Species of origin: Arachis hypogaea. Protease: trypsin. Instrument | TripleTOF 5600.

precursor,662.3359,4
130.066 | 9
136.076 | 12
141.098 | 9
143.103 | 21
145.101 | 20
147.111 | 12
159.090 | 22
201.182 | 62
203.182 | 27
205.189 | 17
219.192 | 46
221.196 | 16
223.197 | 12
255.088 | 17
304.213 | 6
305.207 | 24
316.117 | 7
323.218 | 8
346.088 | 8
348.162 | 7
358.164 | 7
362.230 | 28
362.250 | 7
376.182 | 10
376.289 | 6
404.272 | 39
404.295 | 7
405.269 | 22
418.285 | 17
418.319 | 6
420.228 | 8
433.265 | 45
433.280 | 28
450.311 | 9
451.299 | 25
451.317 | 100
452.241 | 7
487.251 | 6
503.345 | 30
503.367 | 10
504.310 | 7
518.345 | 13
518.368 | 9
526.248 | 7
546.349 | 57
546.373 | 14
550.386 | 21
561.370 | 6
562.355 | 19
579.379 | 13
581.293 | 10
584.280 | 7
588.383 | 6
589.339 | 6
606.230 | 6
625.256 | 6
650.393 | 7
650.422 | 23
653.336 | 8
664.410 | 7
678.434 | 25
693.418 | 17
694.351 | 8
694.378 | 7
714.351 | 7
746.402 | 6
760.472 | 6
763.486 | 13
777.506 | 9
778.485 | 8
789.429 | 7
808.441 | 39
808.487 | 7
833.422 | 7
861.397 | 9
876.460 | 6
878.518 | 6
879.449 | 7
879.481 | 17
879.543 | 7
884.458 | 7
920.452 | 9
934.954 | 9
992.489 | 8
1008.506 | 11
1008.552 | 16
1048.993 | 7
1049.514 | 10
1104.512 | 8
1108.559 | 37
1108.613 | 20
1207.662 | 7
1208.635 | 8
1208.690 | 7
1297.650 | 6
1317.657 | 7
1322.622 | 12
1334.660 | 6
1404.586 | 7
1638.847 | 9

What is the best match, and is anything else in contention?
[iTRAQ8plex]-GALFDAEFALREEDNNVK[iTRAQ8plex] (99%)

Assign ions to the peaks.
305.207 → tag ion
316.117 → internal DAE
362.230 → b1
376.182 → internal LFD
405.269 → a2
433.265 → b2
451.317 → y1
518.368 → a3
546.349 → b3
550.386 → y2
664.410 → y3
693.418 → b4
746.402 → y10 2+
778.485 → y4
808.441 → b5
876.460 → y5-NH3
879.481 → b6
884.458 → y12 2+
934.954 → b14 2+
1008.552 → b7
1048.993 → b16 2+
1208.635 → b9-H2O
1638.847 → y11

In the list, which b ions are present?
b1, b2, b3, b4, b5, b6, b7, b14 and b16.

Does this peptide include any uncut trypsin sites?
It contains 1, located after R11.

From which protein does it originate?
peptidylprolyl isomerase (Ahy_A10g046807, A0A445B0K5), residues 282 to 299.

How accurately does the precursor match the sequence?
The theoretical m/z is 662.3550, which gives an error of -28.9 ppm.